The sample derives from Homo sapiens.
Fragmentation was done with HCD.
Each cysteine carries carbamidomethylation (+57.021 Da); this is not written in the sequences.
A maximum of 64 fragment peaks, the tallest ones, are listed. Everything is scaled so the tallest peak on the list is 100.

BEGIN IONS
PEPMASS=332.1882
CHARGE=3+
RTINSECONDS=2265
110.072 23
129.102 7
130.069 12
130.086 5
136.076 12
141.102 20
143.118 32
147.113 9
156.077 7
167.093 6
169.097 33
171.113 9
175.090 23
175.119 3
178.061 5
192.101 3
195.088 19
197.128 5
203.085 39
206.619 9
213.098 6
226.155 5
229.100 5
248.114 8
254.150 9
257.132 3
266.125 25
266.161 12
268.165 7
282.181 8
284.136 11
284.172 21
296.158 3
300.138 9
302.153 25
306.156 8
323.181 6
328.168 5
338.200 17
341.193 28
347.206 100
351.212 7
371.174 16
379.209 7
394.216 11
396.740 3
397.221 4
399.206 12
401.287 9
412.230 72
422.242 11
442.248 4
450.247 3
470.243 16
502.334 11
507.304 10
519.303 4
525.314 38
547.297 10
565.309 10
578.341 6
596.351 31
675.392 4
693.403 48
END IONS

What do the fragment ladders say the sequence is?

The neutral mass calculated from the precursor m/z 332.1882 and charge 3+ is 993.543 Da.

Reading from the C-terminal end, the y series starts at water plus a proton (19.018):
y1 147.113: +128.095 = K
y2 284.172: +137.059 = H
y3 341.193: +57.021 = G
y4 412.230: +71.037 = A
y5 525.314: +113.084 = L/I
y6 596.351: +71.037 = A
y7 693.403: +97.052 = P
From the end of the y ladder to the whole peptide (MH+): 301.15 = a stretch of undetermined residues

We read the b series from the N-terminus, starting from a proton (1.007):
b2 203.085: +202.078 = a gap (could be A + M, or D + S, or T + T, in either order)
b3 302.153: +99.068 = V
b4 399.206: +97.053 = P
b5 470.243: +71.037 = A

From these steps alone: (202.078 Da)VPALAGHK. Read L as L or I.

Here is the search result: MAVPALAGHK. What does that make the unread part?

Gap 202.078 -> MA (202.078)
The peptide's calculated mass is 993.543 Da.

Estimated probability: 0.99
Peak labels: 147.11 is y1, 284.17 is y2, 341.19 is y3, 412.23 is y4, 206.62 is y4(2+), 525.31 is y5, 596.35 is y6, 693.40 is y7, 347.21 is y7(2+), 396.74 is y8(2+), 203.09 is b2, 302.15 is b3, 399.21 is b4, 470.24 is b5, 129.10 is y1-18, 130.09 is y1-17, 266.16 is y2-18, 323.18 is y3-18, 175.09 is a2, 442.25 is a5, 141.10 is internal PA-28, 143.12 is internal AV-28, 167.09 is internal GH-28, 169.10 is internal PA, 171.11 is internal AV, 195.09 is internal GH, 197.13 is internal VP, 266.13 is internal AGH, 268.17 is internal AVP, 282.18 is internal PAL, 379.21 is internal LAGH, 547.30 is internal PALAGH, 110.07 is imm H